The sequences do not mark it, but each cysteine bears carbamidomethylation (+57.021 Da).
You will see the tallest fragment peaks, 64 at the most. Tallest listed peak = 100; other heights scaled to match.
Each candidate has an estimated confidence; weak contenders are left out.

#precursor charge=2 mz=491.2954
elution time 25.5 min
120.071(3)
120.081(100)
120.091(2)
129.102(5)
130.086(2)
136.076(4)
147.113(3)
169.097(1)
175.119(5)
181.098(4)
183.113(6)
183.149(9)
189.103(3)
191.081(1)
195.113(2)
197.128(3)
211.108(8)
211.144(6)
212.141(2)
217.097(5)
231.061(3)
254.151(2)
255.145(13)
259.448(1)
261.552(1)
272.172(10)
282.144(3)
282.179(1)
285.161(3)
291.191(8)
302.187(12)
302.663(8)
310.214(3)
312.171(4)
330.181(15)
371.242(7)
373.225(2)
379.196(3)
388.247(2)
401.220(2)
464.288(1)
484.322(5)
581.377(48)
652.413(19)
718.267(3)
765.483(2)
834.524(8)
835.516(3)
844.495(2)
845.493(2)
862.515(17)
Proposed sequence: FS[Dehydrated]LAPLVPR
Match confidence: high, 90%
Molecular formula: C48H76N12O10
Explained intensity: 76%
Bond coverage: 8 of 8
Protein match: Phosphoglycerate kinase (LOC100831948, I1HI25)
Protein positions: 148-156
Stretches of unproven order: none
Annotated peaks: 120.081 imm(F); 581.377 y5; 652.413 y6; 330.181 b3; 255.145 y2-NH3; 302.187 a3; 272.172 y2; 183.149 int PL-CO; 834.524 y8; 291.191 y5 2+; 371.242 y3; 211.144 int PL; 183.113 int S[Dehydrated]L; 484.322 y4; 175.119 y1; 217.097 b2; 312.171 b3-H2O; 197.128 int VP; 189.103 a2; 310.214 int PLV; 254.151 int S[Dehydrated]LA; 373.225 a4; 401.220 b4; 169.097 int AP; 282.179 int LAP

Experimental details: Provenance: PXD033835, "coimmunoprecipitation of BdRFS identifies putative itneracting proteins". In terms of species, the sample is from Brachypodium distachyon. Sample conditions: material: leaf; health: healthy; extract: co-immunoprecipitation eluate, in-gel trypsin digest. The protein sample was treated with trypsin for digestion. MS2 spectra: HCD, acquired on Q Exactive HF.